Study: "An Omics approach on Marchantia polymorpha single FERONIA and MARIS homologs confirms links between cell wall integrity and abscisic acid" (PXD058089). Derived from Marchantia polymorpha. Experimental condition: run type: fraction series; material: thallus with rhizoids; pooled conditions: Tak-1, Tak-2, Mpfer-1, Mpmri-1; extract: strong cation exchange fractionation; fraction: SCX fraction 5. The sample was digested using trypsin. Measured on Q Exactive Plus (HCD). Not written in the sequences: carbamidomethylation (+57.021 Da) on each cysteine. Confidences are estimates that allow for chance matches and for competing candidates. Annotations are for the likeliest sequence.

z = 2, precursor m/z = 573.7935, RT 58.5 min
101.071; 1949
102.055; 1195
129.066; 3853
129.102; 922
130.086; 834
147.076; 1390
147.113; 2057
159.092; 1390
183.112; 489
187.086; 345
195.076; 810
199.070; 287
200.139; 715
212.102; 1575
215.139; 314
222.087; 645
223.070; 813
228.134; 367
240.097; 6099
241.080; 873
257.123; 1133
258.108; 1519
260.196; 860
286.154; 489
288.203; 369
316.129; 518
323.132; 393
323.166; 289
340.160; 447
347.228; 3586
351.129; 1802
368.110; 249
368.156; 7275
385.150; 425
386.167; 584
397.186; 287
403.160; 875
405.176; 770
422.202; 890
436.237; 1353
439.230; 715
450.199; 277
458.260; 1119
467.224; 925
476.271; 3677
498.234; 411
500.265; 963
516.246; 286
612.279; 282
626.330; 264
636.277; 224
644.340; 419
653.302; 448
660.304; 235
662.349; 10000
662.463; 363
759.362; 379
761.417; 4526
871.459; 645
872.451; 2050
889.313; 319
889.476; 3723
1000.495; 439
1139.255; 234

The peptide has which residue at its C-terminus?
Lysine (K)

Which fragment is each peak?
147.113 → y1+
260.196 → y2+
347.228 → y3+
476.271 → y4+
662.349 → y5+
761.417 → y6+
889.476 → y7+
258.108 → b2+
386.167 → b3+
129.102 → y1-H2O+
130.086 → y1-NH3+
458.260 → y4-H2O+
644.340 → y5-H2O+
323.166 → y5-NH3++
871.459 → y7-H2O+
872.451 → y7-NH3+
436.237 → y7-H2O++
500.265 → y8-H2O++
240.097 → b2-H2O+
241.080 → b2-NH3+
368.156 → b3-H2O+
467.224 → b4-H2O+
653.302 → b5-H2O+
102.055 → a1+
200.139 → QV-CO internal
228.134 → QV internal
257.123 → QQ internal
286.154 → VW internal
316.129 → WE internal
385.150 → WES-H2O internal
403.160 → WES internal
516.246 → WESL internal
101.071 → Imm-Q
159.092 → Imm-W

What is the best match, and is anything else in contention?
1) EQQVWESLK | near certain, 99%

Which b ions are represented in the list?
b2 and b3.

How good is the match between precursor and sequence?
Against the calculated m/z of 573.7931, the error is +0.7 ppm.

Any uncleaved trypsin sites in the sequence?
Missed sites: 0.

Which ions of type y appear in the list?
y1, y2, y3, y4, y5, y6 and y7.